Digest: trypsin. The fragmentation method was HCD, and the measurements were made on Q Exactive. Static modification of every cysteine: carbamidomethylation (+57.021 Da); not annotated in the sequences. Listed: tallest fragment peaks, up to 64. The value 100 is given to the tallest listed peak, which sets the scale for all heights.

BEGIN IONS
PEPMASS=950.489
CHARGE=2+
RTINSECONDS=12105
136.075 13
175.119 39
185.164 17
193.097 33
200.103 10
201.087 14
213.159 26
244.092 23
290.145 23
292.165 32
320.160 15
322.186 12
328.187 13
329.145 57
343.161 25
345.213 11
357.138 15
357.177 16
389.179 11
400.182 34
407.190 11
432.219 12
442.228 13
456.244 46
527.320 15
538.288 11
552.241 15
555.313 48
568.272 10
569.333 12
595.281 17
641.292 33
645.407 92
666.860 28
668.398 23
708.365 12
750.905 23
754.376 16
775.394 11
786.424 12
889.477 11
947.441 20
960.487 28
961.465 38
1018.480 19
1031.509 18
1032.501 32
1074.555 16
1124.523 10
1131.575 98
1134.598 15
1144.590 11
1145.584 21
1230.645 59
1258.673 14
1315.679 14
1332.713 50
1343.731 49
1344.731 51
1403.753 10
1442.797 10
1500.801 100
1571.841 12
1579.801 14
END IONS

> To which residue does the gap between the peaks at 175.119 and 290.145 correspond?
gap=115.026; residue=aspartate (D); residue mass=115.027

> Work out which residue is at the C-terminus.
The residue is arginine (R).

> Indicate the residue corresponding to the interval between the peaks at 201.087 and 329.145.
The difference is 128.058, which corresponds to glutamine (Q), residue mass 128.059.

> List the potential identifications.
AEQAPAPTAELLLYAADR - very high, 99%

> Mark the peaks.
y14 1500.801, b3 329.145, y12 1332.713, y1 175.119, b4 400.182, y12^2 666.860, y14^2 750.905, y2 290.145, y5 595.281, y12-NH3 1315.679, b2 201.087, immonium Y 136.075, y4 432.219, y6 708.365, y15 1571.841, y15^2 786.424, y13 1403.753, b6 568.272

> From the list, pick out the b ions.
b2, b3, b4 and b6.

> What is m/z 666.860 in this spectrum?
The ion y12^2 gives the peak at m/z 666.860; it corresponds to the last 12 residues (PTAELLLYAADR), charge 2+.